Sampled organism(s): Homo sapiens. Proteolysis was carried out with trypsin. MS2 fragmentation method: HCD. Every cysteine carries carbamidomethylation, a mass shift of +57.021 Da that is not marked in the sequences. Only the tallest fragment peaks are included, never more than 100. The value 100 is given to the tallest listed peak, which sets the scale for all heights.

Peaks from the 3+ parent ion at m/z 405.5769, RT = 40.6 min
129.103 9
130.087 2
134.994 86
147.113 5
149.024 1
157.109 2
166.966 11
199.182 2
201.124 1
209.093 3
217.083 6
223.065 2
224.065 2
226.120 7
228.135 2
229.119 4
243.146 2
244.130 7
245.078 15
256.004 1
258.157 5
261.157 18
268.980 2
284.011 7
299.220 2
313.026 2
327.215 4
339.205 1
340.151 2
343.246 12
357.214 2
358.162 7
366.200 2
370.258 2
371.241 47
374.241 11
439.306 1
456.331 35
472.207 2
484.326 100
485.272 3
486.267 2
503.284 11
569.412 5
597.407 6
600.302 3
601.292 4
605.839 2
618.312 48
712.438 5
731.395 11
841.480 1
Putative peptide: RTLLIDELNK
Conf.: secure, 99%
Calculated monoisotopic mass: 1213.7030 Da; Precursor mass error: +4.8 ppm; Backbone bonds with an ion: 8 of 9; Protein: Anillin (ANLN, Q9NQW6); Location: 770-779; Measured neutral mass: 1213.709 Da
Interpreted peaks: y1-H2O at 129.103, y1-NH3 at 130.087, y1 at 147.113, int. ID-CO at 201.124, int. DE-CO at 217.083, int. LN at 228.135, int. ID at 229.119, y2-H2O at 243.146, y2-NH3 at 244.130, int. DE at 245.078, b2 at 258.157, y2 at 261.157, int. IDE-H2O at 340.151, a3 at 343.246, y3-NH3 at 357.214, int. IDE at 358.162, y6²⁺ at 366.200, b3 at 371.241, y3 at 374.241, a4 at 456.331, int. DELN at 472.207, b4 at 484.326, y4-H2O at 485.272, y4 at 503.284, a5 at 569.412, b5 at 597.407, y5-H2O at 600.302, y5 at 618.312, b6 at 712.438, y6 at 731.395, b7 at 841.480